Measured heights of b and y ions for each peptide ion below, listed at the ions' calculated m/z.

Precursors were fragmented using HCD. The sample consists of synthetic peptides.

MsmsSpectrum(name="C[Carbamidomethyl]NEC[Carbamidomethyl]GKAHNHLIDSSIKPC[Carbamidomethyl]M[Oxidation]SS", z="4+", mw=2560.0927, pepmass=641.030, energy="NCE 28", peak_mz=[193.082, 275.081, 340.117, 403.494, 404.123, 441.189, 478.884, 500.148, 517.226, 536.208, 546.237, 564.154, 564.239, 575.247, 581.271, 597.201, 604.738, 620.781, 661.280, 677.323, 687.991, 717.822, 719.999, 725.296, 741.335, 763.014, 775.335, 790.347, 818.851, 819.357, 838.380, 862.367, 871.403, 918.909, 982.957, 1012.444, 1127.471], y=[612, 210, 87, 202, 177, 302, 232, 49, 499, 43, 199, 73, 67, 108, 76, 548, 519, 210, 1000, 48, 44, 261, 64, 350, 275, 72, 823, 222, 142, 271, 135, 483, 94, 315, 48, 92, 226], assignment=["y2", "b2", "y3", "b10+++", "b3", "b11+++", "b12+++", "y4", "b13+++", "b9++", "b14+++", "b4", "y10++", "b15+++", "y15+++", "y5", "b10++", "y11++", "b11++", "y12++", "b18+++", "b12++", "y19+++", "y6", "b19+++", "y20+++", "b13++", "b20+++", "b14++", "b21+++", "y7", "b15++", "y15++", "b16++", "b17++", "y9", "y10"])

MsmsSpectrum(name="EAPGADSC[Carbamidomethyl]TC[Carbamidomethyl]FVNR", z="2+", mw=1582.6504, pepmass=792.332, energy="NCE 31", peak_mz=[175.119, 201.087, 289.162, 388.230, 426.198, 478.707, 535.299, 692.293, 695.329, 727.811, 796.377, 956.408, 1043.440, 1158.467, 1229.504, 1286.525, 1383.578], y=[38, 20, 69, 41, 8, 4, 43, 1000, 76, 22, 94, 99, 219, 177, 77, 142, 61], assignment=["y1", "b2", "y2", "y3", "b5", "y7++", "y4", "y12++", "y5", "y13++", "y6", "y7", "y8", "y9", "y10", "y11", "y12"])

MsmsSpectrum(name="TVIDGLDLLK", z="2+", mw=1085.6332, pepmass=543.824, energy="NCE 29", peak_mz=[147.113, 201.123, 260.197, 314.207, 373.281, 429.234, 443.766, 486.256, 488.308, 493.300, 599.340, 601.392, 658.413, 773.440, 827.451, 886.524, 985.593], y=[18, 456, 20, 19, 37, 6, 40, 12, 28, 4, 23, 12, 177, 382, 4, 1000, 14], assignment=["y1", "b2", "y2", "b3", "y3", "b4", "y8++", "b5", "y4", "y9++", "b6", "y5", "y6", "y7", "b8", "y8", "y9"])

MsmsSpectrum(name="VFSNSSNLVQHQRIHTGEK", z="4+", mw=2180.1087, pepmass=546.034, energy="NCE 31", peak_mz=[147.113, 247.144, 276.155, 333.177, 334.176, 420.738, 434.225, 484.767, 520.618, 549.629, 553.297, 571.283, 578.640, 616.654, 616.987, 617.326, 645.665, 666.860, 694.687, 723.402, 736.326, 780.424, 823.940, 840.469, 867.456, 924.477, 924.977, 967.993, 1105.586, 1233.645], y=[127, 425, 12, 87, 67, 19, 167, 94, 23, 59, 305, 119, 119, 139, 189, 627, 318, 690, 110, 386, 43, 508, 643, 16, 1000, 273, 318, 189, 52, 38], assignment=["y1", "b2", "y2", "y3", "b3", "y7++", "y4", "y8++", "y13+++", "y14+++", "y9++", "y5", "y15+++", "y16+++", "b16+++", "y10++", "y17+++", "y11++", "y18+++", "y12++", "b7", "y13++", "y14++", "y7", "y15++", "y16++", "b16++", "y17++", "y9", "y10"])

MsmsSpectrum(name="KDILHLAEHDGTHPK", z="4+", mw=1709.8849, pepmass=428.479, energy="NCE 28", peak_mz=[147.113, 244.166, 270.150, 327.664, 357.213, 391.540, 396.193, 414.539, 452.234, 470.297, 489.916, 489.928, 496.233, 522.267, 528.271, 539.294, 552.775, 621.305, 654.321, 665.841], y=[422, 1000, 103, 147, 113, 112, 144, 129, 297, 133, 141, 141, 572, 210, 898, 346, 469, 151, 361, 107], assignment=["y1", "y2", "y5++", "y6++", "b3", "b10+++", "y7++", "y11+++", "y12+++", "b4", "b13+++", "y13+++", "y9++", "b14+++", "y14+++", "y5", "y10++", "y11++", "y6", "b12++"])

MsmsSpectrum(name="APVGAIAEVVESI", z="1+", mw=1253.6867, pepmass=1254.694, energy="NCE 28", peak_mz=[325.187, 396.224, 509.308, 580.345, 709.388, 808.456, 907.525, 1036.567], y=[144, 266, 475, 211, 670, 1000, 463, 310], assignment=["b4", "b5", "b6", "b7", "b8", "b9", "b10", "b11"])

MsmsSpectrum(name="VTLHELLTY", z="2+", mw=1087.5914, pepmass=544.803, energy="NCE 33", peak_mz=[182.081, 201.123, 283.129, 290.658, 314.207, 347.200, 396.213, 403.742, 451.266, 454.266, 580.309, 693.393, 775.398, 806.477, 888.483, 907.525, 989.530], y=[1000, 57, 776, 8, 3, 17, 11, 8, 144, 56, 449, 675, 6, 383, 10, 72, 10], assignment=["y1", "b2", "y2", "b5++", "b3", "b6++", "y3", "b7++", "b4", "b8++", "b5", "b6", "y6", "b7", "y7", "b8", "y8"])

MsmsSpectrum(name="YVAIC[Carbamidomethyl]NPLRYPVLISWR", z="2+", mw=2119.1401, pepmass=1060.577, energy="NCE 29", peak_mz=[175.119, 263.139, 334.176, 448.230, 561.314, 700.414, 721.334, 870.520, 1033.583, 1087.572, 1250.635, 1672.924, 1759.956], y=[1000, 305, 524, 289, 294, 242, 179, 499, 516, 387, 336, 323, 213], assignment=["y1", "b2", "b3", "y3", "y4", "y11++", "b6", "y7", "y8", "b9", "b10", "b14", "b15"])

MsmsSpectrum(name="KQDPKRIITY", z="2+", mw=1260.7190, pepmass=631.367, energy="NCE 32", peak_mz=[182.081, 257.161, 283.129, 372.188, 377.222, 433.764, 445.777, 490.306, 540.830, 567.319, 665.398, 753.437, 793.493, 866.521, 890.546, 979.605, 1005.573, 1133.631], y=[64, 39, 108, 259, 24, 27, 81, 154, 104, 70, 42, 11, 27, 26, 1000, 55, 309, 180], assignment=["y1", "b2", "y2", "b3", "b6++", "b7++", "y7++", "b8++", "b9++", "y9++", "y5", "b6", "y6", "b7", "y7", "b8", "y8", "y9"])

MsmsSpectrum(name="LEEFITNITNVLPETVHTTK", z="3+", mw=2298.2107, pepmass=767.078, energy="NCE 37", peak_mz=[147.113, 243.134, 248.160, 349.208, 372.177, 456.743, 486.267, 513.285, 519.245, 585.336, 632.329, 686.383, 733.377, 815.426, 847.420, 912.479, 960.504, 1025.563, 1061.551, 1093.571, 1124.631, 1175.594, 1238.674, 1274.663, 1339.722, 1452.806, 1667.896], y=[50, 723, 44, 128, 379, 213, 466, 24, 161, 89, 90, 176, 40, 87, 77, 1000, 46, 241, 16, 9, 52, 18, 71, 16, 94, 15, 9], assignment=["y1", "b2", "y2", "y3", "b3", "y8++", "y4", "y9++", "b4", "y5", "b5", "y6", "b6", "y7", "b7", "y8", "b8", "y9", "b9", "y19++", "y10", "b10", "y11", "b11", "y12", "y13", "y15"])